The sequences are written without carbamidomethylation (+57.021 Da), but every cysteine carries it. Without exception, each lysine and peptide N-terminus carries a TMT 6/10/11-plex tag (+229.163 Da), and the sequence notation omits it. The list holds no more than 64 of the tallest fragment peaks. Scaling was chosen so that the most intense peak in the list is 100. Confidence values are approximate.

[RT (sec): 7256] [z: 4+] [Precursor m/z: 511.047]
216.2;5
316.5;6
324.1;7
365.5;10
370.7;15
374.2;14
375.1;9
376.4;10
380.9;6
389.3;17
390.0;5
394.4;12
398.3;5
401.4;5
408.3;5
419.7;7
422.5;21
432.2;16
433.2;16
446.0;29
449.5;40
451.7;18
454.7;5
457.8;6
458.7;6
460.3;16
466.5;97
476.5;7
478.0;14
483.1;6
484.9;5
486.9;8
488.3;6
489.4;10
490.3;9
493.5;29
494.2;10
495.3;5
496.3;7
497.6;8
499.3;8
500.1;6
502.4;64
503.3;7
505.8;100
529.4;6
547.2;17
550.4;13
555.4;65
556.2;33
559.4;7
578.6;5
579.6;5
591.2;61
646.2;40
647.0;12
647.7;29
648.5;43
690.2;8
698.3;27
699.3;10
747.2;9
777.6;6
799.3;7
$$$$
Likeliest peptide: MEGVTNAVLHEVKR
Reliability: confident
Molecular formula: C83[13C]8H155N23[15N]2O25S
Intensity explained: 33%
Bonds covered: 6 of 13
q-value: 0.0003
Species: Homo sapiens
Neutral mass: 2040.159 Da
Residues the ladder does not order: M1-G3, T5-N6, H10-R14
Peak identities:
y8+++ 394.4
y5++ 449.5
y11+++ 499.3
y6++ 505.8
b3 547.2
y7++ 555.4
y8++ 591.2
b4 646.2
y10++ 698.3

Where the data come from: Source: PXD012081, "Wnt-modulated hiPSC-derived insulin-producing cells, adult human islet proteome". The sample comes from Homo sapiens. Recorded for this sample: run type: fraction series; material: hiPSC-derived pancreatic endocrine cells and adult pancreatic islets (mixed in TMT pool); extract: basic pH reversed-phase peptide fraction. Proteolysis was carried out with trypsin. MS/MS on Orbitrap Fusion, fragmentation by CID. Fragments were measured at unit resolution, so match them within 0.5 m/z.